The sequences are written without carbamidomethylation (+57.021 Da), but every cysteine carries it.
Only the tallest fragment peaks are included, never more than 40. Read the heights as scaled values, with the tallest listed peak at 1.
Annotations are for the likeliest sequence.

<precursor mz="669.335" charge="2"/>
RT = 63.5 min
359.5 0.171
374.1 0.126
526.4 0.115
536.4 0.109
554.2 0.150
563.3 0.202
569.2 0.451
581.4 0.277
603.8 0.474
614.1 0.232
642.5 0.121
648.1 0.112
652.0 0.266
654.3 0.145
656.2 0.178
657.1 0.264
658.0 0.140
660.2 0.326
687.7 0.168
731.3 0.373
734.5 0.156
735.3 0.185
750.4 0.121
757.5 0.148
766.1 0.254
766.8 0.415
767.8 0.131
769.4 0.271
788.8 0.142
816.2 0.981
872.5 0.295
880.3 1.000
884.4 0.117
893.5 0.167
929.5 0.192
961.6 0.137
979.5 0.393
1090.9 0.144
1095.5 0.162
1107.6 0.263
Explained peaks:
816.2: b7
569.2: b5
979.5: y8
660.2: p-18^2
769.4: y6
1107.6: b9
359.5: y3 or b3
961.6: b8-18 or y8-18
Best match: INMPLSCYQVL
Match confidence: 99%
Formula: C59H96N14O17S2
Theoretical neutral mass: 1336.6519 Da
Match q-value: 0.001
Peptide ends: one end was not made by the enzyme

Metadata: The sample was sourced from Oncorhynchus mykiss. Experimental condition: material: egg; extract: 1% SDS lysate, in-gel trypsin digest. Enzymatic digestion was performed using trypsin. The instrument in this experiment was LTQ Orbitrap Elite; ions were fragmented by CID. Expect fragment mass errors of up to 0.5 m/z.